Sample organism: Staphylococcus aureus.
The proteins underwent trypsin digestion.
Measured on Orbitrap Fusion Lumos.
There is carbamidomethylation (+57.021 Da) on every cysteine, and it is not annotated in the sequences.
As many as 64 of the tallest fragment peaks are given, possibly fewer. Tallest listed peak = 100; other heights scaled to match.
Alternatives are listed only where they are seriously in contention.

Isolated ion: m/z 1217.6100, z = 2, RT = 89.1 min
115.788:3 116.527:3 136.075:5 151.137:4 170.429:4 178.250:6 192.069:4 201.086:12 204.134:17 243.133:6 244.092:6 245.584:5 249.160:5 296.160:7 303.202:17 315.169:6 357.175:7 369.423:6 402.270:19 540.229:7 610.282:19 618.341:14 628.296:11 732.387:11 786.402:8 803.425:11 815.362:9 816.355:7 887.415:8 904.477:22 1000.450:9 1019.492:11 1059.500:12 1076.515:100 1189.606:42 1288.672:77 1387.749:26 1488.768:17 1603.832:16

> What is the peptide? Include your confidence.
#1 EALENAGFNTVVIGDTANSEVVGK: 99%

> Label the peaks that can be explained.
201.09: b2
204.13: y2
243.13: LE internal
244.09: EN internal
296.16: b3-H2O
303.20: y3
357.18: LEN internal
402.27: y4
540.23: b5-NH3
610.28: b6-H2O
618.34: y6
628.30: b6
732.39: y7
786.40: y8-NH3
803.43: y8
815.36: b8-NH3
904.48: y9
1019.49: y10
1059.50: y11-NH3
1076.52: y11
1189.61: y12
1288.67: y13
1387.75: y14
1488.77: y15

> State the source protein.
Uncharacterized protein SAV1875 (SAV1875, P0A0K0), residues 23 to 46.

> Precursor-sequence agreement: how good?
A theoretical m/z of 1217.6085 puts the error at +1.3 ppm.